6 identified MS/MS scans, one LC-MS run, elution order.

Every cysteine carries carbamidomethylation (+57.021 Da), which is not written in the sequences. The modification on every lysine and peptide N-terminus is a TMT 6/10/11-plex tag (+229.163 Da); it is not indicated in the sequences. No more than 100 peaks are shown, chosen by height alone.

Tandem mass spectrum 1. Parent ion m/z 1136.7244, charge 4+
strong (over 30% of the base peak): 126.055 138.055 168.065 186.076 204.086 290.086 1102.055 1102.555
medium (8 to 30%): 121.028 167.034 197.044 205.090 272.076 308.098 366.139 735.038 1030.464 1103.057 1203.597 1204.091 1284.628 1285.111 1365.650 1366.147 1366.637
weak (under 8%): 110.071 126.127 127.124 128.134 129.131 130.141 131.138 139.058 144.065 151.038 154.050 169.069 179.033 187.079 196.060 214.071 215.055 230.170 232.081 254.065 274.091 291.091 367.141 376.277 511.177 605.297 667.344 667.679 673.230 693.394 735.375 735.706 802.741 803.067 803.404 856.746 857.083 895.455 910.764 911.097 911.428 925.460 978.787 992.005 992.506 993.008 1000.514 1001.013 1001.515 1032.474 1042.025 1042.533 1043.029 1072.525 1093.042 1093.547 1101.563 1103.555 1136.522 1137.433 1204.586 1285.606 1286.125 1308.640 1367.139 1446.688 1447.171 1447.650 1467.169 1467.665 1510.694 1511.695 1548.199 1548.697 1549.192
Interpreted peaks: Imm-H at 110.071; reporter at 126.127; reporter at 127.124; reporter at 128.134; reporter at 129.131; reporter at 130.141; reporter at 131.138; HexNAc fragment at 138.055; HexNAc fragment M+1 at 139.058; HexNAc fragment at 144.065; HexNAc-2H2O at 168.065; HexNAc-2H2O M+1 at 169.069; HexNAc-H2O at 186.076; HexNAc-H2O M+1 at 187.079; HexNAc at 204.086; HexNAc M+1 at 205.090; intact tag at 230.170; NeuGc-H2O at 290.086; NeuGc-H2O M+1 at 291.091; NeuGc at 308.098; HexHexNAc at 366.139; HexHexNAc M+1 at 367.141; y1+ at 376.277; b8++ at 605.297; Y0+++ at 667.344; Y0+++ M+1 at 667.679; Y1+++ at 735.038; Y1+++ M+1 at 735.375; Y1+++ M+2 at 735.706; Y2+++ at 802.741; Y3+++ at 856.746; Y3+++ M+1 at 857.083; Y4+++ at 910.764; Y4+++ M+1 at 911.097; Y4+++ M+2 at 911.428; b6+ at 925.460; Y0++ at 1000.514; Y0++ M+1 at 1001.013; Y0++ M+2 at 1001.515; b7+ at 1072.525; Y1++ at 1102.055; Y1++ M+1 at 1102.555; Y1++ M+2 at 1103.057; Y1++ M+3 at 1103.555; Y2++ at 1203.597; Y2++ M+1 at 1204.091; Y2++ M+2 at 1204.586; Y3++ at 1284.628; b9+ at 1308.640; Y4++ at 1365.650; Y4++ M+1 at 1366.147; Y4++ M+2 at 1366.637; Y4++ M+3 at 1367.139; Y5++ at 1446.688; b11+ at 1510.694; b11+ M+1 at 1511.695
Call: HTEQAEFHVSDN(HexNAc4Hex5NeuGc3)K (prob. 90%)

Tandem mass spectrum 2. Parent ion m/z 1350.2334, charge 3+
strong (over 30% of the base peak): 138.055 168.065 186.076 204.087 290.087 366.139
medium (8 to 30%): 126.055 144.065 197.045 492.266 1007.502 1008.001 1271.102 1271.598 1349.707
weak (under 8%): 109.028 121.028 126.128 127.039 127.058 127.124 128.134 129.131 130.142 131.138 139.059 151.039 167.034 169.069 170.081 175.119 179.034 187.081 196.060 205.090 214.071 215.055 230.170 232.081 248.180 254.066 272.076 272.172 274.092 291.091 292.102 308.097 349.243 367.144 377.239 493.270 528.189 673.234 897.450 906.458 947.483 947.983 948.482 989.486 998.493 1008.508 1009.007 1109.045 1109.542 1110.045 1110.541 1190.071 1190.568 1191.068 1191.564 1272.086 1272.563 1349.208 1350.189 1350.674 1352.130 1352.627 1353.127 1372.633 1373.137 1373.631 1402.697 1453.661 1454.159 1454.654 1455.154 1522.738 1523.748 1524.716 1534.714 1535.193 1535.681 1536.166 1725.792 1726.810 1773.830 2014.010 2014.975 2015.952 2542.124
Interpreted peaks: reporter at 126.128; reporter at 127.124; reporter at 128.134; reporter at 129.131; reporter at 130.142; reporter at 131.138; HexNAc fragment at 138.055; HexNAc fragment M+1 at 139.059; HexNAc fragment at 144.065; HexNAc-2H2O at 168.065; HexNAc-2H2O M+1 at 169.069; y1+ at 175.119; HexNAc-H2O at 186.076; HexNAc-H2O M+1 at 187.081; HexNAc at 204.087; HexNAc M+1 at 205.090; intact tag at 230.170; y2+ at 272.172; NeuAc-H2O at 274.092; NeuAc at 292.102; a1+ at 349.243; HexHexNAc at 366.139; HexHexNAc M+1 at 367.144; b1+ at 377.239; b2+ at 492.266; b2+ M+1 at 493.270; Hex2HexNAc at 528.189; Y1++ at 1007.502; Y1++ M+1 at 1008.001; Y1++ M+2 at 1008.508; Y1++ M+3 at 1009.007; Y2++ at 1109.045; Y2++ M+1 at 1109.542; Y2++ M+2 at 1110.045; Y2++ M+3 at 1110.541; Y3++ at 1190.071; Y3++ M+1 at 1190.568; Y3++ M+2 at 1191.068; Y3++ M+3 at 1191.564; Y4++ at 1271.102; Y4++ M+1 at 1271.598; Y5++ at 1352.130; Y5++ M+1 at 1352.627; Y5++ M+2 at 1353.127; b12-NH3+ at 1522.738; b12-NH3+ M+1 at 1523.748; Y1+ at 2014.010
Call: FDPVTGEVNSTYPR with an N-glycan of about 2238 Da, composition not settled (prob. 90%)

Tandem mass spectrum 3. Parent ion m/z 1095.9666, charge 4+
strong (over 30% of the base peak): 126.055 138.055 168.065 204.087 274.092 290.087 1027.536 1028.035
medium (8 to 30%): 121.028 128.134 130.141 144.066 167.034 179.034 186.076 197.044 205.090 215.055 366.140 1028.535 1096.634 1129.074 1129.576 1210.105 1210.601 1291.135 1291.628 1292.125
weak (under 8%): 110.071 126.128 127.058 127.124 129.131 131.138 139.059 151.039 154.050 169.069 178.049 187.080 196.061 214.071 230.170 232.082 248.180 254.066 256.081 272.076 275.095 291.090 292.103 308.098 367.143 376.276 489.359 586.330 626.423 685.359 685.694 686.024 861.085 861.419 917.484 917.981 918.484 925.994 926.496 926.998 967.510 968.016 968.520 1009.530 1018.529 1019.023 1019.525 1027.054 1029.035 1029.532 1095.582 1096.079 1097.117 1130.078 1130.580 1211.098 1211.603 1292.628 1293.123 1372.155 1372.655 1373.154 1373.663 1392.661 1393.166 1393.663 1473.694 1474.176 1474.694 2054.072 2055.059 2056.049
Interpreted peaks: Imm-H at 110.071; reporter at 126.128; reporter at 127.124; reporter at 128.134; reporter at 129.131; reporter at 130.141; reporter at 131.138; HexNAc fragment at 138.055; HexNAc fragment M+1 at 139.059; HexNAc fragment at 144.066; HexNAc-2H2O at 168.065; HexNAc-2H2O M+1 at 169.069; HexNAc-H2O at 186.076; HexNAc-H2O M+1 at 187.080; HexNAc at 204.087; HexNAc M+1 at 205.090; intact tag at 230.170; NeuAc-H2O at 274.092; NeuAc-H2O M+1 at 275.095; NeuGc-H2O at 290.087; NeuGc-H2O M+1 at 291.090; NeuAc at 292.103; NeuGc at 308.098; HexHexNAc at 366.140; HexHexNAc M+1 at 367.143; y1+ at 376.276; y2+ at 489.359; y3+ at 626.423; Y1+++ at 685.359; Y1+++ M+1 at 685.694; Y1+++ M+2 at 686.024; Y4+++ at 861.085; Y4+++ M+1 at 861.419; Y0++ at 925.994; Y0++ M+1 at 926.496; Y0++ M+2 at 926.998; Y1++ at 1027.536; Y1++ M+1 at 1028.035; Y1++ M+2 at 1028.535; Y1++ M+3 at 1029.035; Y2++ at 1129.074; Y2++ M+1 at 1129.576; Y2++ M+2 at 1130.078; Y2++ M+3 at 1130.580; Y3++ at 1210.105; Y3++ M+1 at 1210.601; Y3++ M+2 at 1211.098; Y3++ M+3 at 1211.603; Y4++ at 1291.135; Y4++ M+1 at 1291.628; Y4++ M+2 at 1292.125; Y4++ M+3 at 1292.628; Y5++ at 1372.155; Y5++ M+1 at 1372.655; Y5++ M+2 at 1373.154; Y5++ M+3 at 1373.663; Y1+ at 2054.072; Y1+ M+1 at 2055.059; Y1+ M+2 at 2056.049
Call: NENFN(HexNAc4Hex5NeuAc1NeuGc2)FTEHLK with an M+2 precursor (prob. 90%)

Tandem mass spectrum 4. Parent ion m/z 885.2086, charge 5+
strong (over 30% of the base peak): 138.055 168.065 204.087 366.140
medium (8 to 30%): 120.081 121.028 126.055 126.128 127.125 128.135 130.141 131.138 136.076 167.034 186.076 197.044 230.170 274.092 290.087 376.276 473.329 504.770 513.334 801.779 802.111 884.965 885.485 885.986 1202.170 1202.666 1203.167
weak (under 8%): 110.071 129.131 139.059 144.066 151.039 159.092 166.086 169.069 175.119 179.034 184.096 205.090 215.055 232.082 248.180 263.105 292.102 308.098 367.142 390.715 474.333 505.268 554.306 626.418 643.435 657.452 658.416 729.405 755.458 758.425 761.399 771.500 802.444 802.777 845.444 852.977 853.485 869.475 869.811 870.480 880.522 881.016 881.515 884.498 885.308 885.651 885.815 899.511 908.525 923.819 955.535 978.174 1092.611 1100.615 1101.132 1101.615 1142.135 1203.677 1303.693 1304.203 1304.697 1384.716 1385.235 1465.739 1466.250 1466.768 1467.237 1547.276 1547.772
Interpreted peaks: Imm-H at 110.071; Imm-F at 120.081; reporter at 126.128; reporter at 127.125; reporter at 128.135; reporter at 129.131; reporter at 130.141; reporter at 131.138; HexNAc fragment at 138.055; HexNAc fragment M+1 at 139.059; HexNAc fragment at 144.066; HexNAc-2H2O at 168.065; HexNAc-2H2O M+1 at 169.069; HexNAc-H2O at 186.076; HexNAc at 204.087; HexNAc M+1 at 205.090; intact tag at 230.170; NeuAc-H2O at 274.092; NeuGc-H2O at 290.087; NeuAc at 292.102; NeuGc at 308.098; HexHexNAc at 366.140; HexHexNAc M+1 at 367.142; y1+ at 376.276; y2+ at 513.334; y3+ at 626.418; y4+ at 755.458; Y1+++ at 801.779; Y1+++ M+1 at 802.111; Y1+++ M+2 at 802.444; Y1+++ M+3 at 802.777; Y2+++ at 869.475; Y2+++ M+1 at 869.811; y6+ at 955.535; Y0++ at 1100.615; Y1++ at 1202.170; Y1++ M+1 at 1202.666; Y1++ M+2 at 1203.167; Y1++ M+3 at 1203.677; Y2++ at 1303.693; Y2++ M+1 at 1304.203; Y2++ M+2 at 1304.697; Y3++ at 1384.716; Y4++ at 1465.739; Y4++ M+1 at 1466.250
Call: GLGFN(HexNAc4Hex5NeuAc1NeuGc1)LTELAEAEIHK with an M+1 precursor (prob. 90%)

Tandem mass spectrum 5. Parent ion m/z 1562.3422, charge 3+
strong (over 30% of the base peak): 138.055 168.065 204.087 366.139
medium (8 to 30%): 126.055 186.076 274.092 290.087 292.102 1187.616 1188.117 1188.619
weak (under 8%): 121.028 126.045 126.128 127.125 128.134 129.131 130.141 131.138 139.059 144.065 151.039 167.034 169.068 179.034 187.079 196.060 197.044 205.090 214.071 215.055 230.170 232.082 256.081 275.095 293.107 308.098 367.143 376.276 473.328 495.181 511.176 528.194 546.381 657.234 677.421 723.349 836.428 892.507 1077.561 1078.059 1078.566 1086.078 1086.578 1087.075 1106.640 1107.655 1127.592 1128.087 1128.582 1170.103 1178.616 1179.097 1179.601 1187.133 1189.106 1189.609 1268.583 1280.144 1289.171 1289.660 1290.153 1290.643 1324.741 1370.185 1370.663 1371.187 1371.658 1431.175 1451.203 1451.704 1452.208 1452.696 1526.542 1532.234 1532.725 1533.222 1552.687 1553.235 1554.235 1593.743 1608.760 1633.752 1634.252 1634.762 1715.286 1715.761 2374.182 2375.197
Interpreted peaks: reporter at 126.128; reporter at 127.125; reporter at 128.134; reporter at 129.131; reporter at 130.141; reporter at 131.138; HexNAc fragment at 138.055; HexNAc fragment M+1 at 139.059; HexNAc fragment at 144.065; HexNAc-2H2O at 168.065; HexNAc-2H2O M+1 at 169.068; HexNAc-H2O at 186.076; HexNAc-H2O M+1 at 187.079; HexNAc at 204.087; HexNAc M+1 at 205.090; intact tag at 230.170; NeuAc-H2O at 274.092; NeuAc-H2O M+1 at 275.095; NeuGc-H2O at 290.087; NeuAc at 292.102; NeuAc M+1 at 293.107; NeuGc at 308.098; HexHexNAc at 366.139; HexHexNAc M+1 at 367.143; y1+ at 376.276; Hex2HexNAc at 528.194; y3+ at 546.381; HexHexNAcNeuAc at 657.234; y4+ at 677.421; b4+ at 723.349; b5+ at 836.428; y6+ at 892.507; Y0++ at 1086.078; Y0++ M+1 at 1086.578; Y0++ M+2 at 1087.075; y8+ at 1106.640; Y1++ at 1187.616; Y1++ M+1 at 1188.117; Y1++ M+2 at 1188.619; Y3++ at 1370.185; Y4++ at 1451.203; Y4++ M+1 at 1451.704; Y4++ M+2 at 1452.208; Y5++ at 1532.234; Y5++ M+1 at 1532.725; Y5++ M+2 at 1533.222; b12-NH3+ at 1608.760
Call: SNYELN(HexNAc4Hex5NeuAc2NeuGc1)DTLSQMGIK with an M+2 precursor (prob. 90%)

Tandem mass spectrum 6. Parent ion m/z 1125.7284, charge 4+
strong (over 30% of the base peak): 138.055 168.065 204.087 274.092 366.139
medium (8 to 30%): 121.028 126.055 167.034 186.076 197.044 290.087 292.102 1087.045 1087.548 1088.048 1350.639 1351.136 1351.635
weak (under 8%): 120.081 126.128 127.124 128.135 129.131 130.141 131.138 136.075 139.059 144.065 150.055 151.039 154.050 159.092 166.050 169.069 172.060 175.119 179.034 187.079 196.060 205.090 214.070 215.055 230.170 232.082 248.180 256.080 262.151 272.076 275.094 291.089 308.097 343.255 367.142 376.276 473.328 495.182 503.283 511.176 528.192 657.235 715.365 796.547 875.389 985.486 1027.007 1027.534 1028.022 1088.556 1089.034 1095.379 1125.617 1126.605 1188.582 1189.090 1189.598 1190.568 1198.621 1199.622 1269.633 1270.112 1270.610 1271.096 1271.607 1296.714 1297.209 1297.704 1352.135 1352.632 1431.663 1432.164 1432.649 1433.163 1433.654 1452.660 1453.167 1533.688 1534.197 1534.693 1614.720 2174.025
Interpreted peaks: reporter at 126.128; reporter at 127.124; reporter at 128.135; reporter at 129.131; reporter at 130.141; reporter at 131.138; HexNAc fragment at 138.055; HexNAc fragment M+1 at 139.059; HexNAc fragment at 144.065; HexNAc-2H2O at 168.065; HexNAc-2H2O M+1 at 169.069; y1+ at 175.119; HexNAc-H2O at 186.076; HexNAc-H2O M+1 at 187.079; HexNAc at 204.087; HexNAc M+1 at 205.090; intact tag at 230.170; y2+ at 262.151; NeuAc-H2O at 274.092; NeuAc-H2O M+1 at 275.094; NeuGc-H2O at 290.087; NeuGc-H2O M+1 at 291.089; NeuAc at 292.102; NeuGc at 308.097; b1+ at 343.255; HexHexNAc at 366.139; HexHexNAc M+1 at 367.142; b2+ at 503.283; Hex2HexNAc at 528.192; HexHexNAcNeuAc at 657.235; b4+ at 715.365; b5+ at 875.389; Y0++ at 985.486; Y1++ at 1087.045; Y1++ M+1 at 1087.548; Y1++ M+2 at 1088.048; Y1++ M+3 at 1088.556; Y2++ at 1188.582; Y2++ M+1 at 1189.090; Y2++ M+2 at 1189.598; b8+ at 1198.621; b8+ M+1 at 1199.622; b9+ at 1269.633; Y4++ at 1350.639; Y4++ M+1 at 1351.136; Y4++ M+2 at 1351.635; Y4++ M+3 at 1352.135; Y5++ at 1431.663; Y5++ M+1 at 1432.164
Call: LCPDCPLLAPLN(HexNAc4Hex5NeuAc1NeuGc2)DSR with an M+2 precursor (prob. 90%)

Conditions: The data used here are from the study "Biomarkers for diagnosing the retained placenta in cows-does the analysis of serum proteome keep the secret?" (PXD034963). Species: Bos taurus. The study asked whether the serum proteome of dairy cows reveals biomarkers of retained placenta. Serum collected 12-24 h after calving from 9 cows with retained placenta and 6 with physiologic puerperium was compared by TMT-labelled LC-MS/MS, with each run holding five samples plus a pooled internal standard. The sample: material: serum; time: 12-24 h after calving; mixed groups: retained placenta and physiologic puerperium samples plus pooled internal standard. Protease for the digest: trypsin. Acquisition instrument: Q Exactive.